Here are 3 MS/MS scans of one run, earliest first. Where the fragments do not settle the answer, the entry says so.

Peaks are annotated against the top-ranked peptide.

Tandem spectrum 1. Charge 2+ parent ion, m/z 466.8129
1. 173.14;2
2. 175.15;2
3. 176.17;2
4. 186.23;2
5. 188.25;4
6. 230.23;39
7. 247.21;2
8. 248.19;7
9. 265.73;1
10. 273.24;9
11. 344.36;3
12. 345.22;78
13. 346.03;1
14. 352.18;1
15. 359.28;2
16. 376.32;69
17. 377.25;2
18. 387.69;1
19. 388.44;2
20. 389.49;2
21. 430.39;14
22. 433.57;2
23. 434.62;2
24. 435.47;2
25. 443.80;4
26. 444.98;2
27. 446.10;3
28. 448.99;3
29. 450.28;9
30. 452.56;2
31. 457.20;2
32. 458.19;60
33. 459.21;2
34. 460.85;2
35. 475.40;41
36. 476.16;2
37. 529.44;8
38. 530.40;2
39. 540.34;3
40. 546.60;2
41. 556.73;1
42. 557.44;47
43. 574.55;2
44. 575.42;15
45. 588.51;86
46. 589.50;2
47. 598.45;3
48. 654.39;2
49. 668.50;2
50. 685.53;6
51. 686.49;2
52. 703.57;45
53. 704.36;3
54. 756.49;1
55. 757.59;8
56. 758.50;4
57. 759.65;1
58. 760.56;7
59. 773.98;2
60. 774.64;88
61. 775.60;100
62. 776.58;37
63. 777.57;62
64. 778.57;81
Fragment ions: none made
Match: unknown

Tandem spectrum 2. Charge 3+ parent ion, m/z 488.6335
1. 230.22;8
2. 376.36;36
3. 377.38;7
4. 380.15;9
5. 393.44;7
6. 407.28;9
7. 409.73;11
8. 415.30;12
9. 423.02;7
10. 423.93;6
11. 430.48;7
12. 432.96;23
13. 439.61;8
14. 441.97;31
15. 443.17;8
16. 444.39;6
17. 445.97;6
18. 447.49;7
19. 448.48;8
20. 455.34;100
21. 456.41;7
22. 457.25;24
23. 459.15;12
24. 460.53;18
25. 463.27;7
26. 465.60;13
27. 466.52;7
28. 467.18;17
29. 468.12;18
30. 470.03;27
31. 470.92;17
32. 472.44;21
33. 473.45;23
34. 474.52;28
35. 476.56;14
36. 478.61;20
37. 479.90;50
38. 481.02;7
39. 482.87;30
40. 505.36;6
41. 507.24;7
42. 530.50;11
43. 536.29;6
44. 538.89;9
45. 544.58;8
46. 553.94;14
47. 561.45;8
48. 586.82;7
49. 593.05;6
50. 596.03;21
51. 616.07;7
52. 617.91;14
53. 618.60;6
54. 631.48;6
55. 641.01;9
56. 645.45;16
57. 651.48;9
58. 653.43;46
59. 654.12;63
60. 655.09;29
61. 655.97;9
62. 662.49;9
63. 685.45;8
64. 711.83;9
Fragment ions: none made
Match: no reliable match

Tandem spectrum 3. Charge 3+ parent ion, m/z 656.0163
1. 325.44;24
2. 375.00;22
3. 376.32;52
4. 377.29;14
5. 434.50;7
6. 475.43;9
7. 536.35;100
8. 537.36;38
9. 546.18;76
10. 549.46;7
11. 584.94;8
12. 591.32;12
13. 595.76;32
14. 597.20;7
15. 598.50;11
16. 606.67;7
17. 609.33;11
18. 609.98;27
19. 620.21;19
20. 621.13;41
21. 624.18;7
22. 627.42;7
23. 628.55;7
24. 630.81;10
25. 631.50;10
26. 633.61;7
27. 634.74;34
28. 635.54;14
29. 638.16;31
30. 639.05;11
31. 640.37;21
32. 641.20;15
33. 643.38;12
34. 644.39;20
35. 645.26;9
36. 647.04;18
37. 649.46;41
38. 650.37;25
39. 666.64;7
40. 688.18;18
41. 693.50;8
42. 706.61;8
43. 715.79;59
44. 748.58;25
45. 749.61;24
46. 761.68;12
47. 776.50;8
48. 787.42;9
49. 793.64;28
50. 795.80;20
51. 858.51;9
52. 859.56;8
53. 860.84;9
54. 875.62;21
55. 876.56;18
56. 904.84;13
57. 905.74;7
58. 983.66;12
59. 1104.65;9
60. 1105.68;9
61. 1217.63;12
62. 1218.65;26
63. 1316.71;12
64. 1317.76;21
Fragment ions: none made
Match: no peptide assigned

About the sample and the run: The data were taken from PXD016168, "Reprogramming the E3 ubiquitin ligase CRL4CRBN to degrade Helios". The sample was obtained from Homo sapiens. Conditions of this sample: run type: fraction series; strain: Jurkat; material: cells; health: T-cell acute lymphoblastic leukemia cell line; time: 4 hours; tmt channels: vehicle (DMSO) x3, ALV1 1 µM, ALV2 1 µM; fraction: 20. Cleaved with trypsin. MS/MS on Orbitrap Fusion Lumos, fragmentation by CID. MS2 resolution: low (0.5 m/z tolerance).